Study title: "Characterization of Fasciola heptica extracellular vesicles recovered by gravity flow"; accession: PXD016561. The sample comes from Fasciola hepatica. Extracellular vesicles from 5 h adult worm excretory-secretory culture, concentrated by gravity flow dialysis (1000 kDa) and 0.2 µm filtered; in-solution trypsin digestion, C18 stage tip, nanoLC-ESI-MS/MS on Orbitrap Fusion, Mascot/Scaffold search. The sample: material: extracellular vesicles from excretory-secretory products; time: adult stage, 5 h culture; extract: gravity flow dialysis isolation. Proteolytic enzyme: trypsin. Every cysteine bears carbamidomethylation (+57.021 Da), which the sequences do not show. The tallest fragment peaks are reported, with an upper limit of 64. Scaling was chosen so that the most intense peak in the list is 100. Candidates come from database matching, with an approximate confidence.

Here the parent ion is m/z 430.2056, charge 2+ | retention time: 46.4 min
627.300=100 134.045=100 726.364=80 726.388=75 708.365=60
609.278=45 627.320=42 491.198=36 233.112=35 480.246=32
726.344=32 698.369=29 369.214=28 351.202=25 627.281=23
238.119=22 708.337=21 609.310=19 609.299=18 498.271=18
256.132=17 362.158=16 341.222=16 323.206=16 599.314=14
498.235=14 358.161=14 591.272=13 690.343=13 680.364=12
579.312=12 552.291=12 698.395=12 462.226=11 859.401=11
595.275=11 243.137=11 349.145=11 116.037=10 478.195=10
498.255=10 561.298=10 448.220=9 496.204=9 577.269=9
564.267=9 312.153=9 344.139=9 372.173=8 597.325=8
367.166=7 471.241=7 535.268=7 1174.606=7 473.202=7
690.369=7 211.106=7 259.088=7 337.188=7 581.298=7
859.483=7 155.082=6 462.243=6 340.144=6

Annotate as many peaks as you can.
m/z 134.045: y1
m/z 155.082: b2
m/z 233.112: y2
m/z 238.119: b3-H2O
m/z 243.137: int. IE
m/z 256.132: b3
m/z 344.139: y3-H2O
m/z 351.202: b4-H2O
m/z 358.161: int. EEV
m/z 362.158: y3
m/z 369.214: b4
m/z 480.246: b5-H2O
m/z 491.198: y4
m/z 498.255: b5
m/z 609.278: b6-H2O
m/z 627.300: b6
m/z 698.369: a7
m/z 708.365: b7-H2O
m/z 726.364: b7
m/z 859.401: prec

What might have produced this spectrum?
GPTIEEVD (99%)

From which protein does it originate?
Heat shock protein 70 (HSP70, B1NI98), residues 638 to 645 (shared; other genes: 1).

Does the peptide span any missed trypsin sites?
No missed cleavages.

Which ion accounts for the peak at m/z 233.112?
m/z 233.112 is y2: the last 2 residues (VD), charge 1+.

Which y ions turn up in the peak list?
y1, y2, y3 and y4.